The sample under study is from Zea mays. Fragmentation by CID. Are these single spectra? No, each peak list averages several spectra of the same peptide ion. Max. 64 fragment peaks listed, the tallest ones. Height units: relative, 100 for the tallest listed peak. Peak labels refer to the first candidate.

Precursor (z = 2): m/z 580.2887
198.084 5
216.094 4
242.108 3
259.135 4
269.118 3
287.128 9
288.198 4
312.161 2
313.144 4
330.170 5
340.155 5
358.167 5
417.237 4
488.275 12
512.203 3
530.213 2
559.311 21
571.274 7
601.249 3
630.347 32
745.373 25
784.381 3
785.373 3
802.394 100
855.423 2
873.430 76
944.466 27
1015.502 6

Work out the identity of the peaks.
198.084: b3-18; 216.094: b3; 259.135: a4; 269.118: b4-18; 287.128: b4; 288.198: y2; 330.170: a5; 340.155: b5-18; 358.167: b5; 417.237: y3; 488.275: y4; 512.203: b7-18; 530.213: b7; 559.311: y5; 571.274: prec-18^2; 601.249: b8; 630.347: y6; 745.373: y7; 784.381: y8-18; 785.373: y8-17; 802.394: y8; 855.423: y9-18; 873.430: y9; 944.466: y10; 1015.502: y11

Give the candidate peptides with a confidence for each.
GSAAAGDAAAELR
Match probability: 0.99

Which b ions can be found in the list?
b3, b4, b5, b7 and b8.

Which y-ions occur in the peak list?
y2, y3, y4, y5, y6, y7, y8, y9, y10 and y11.

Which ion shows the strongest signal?
m/z 802.394: y8, the last 8 residues (GDAAAELR), charge 1+.